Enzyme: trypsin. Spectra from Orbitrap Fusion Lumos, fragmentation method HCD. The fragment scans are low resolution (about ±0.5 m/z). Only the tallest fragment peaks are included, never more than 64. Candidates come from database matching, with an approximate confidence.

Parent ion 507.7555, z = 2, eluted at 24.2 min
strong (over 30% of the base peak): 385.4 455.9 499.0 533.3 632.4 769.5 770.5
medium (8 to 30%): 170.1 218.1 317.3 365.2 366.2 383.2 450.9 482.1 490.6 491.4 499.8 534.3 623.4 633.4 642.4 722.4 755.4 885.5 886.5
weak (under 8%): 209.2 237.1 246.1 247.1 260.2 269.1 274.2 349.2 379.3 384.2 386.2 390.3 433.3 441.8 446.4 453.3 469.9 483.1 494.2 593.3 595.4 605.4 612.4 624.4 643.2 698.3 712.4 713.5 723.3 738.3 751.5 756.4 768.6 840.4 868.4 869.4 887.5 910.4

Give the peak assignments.
* 218.1 = a2
* 246.1 = b2
* 260.2 = y2
* 317.3 = y3
* 365.2 = b3-H2O
* 383.2 = b3
* 384.2 = b3 isotope
* 385.4 = y7^2
* 446.4 = y4
* 450.9 = y8^2
* 499.0 = parent-H2O^2
* 533.3 = y5
* 534.3 = y5 isotope
* 632.4 = y6
* 633.4 = y6 isotope
* 698.3 = b6
* 738.3 = b7-NH3
* 751.5 = y7-H2O
* 755.4 = b7
* 756.4 = b7 isotope
* 769.5 = y7
* 770.5 = y7 isotope
* 840.4 = a8
* 868.4 = b8

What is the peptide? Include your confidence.
NMHVSEGLK
Conf.: 99%
Other possibilities: none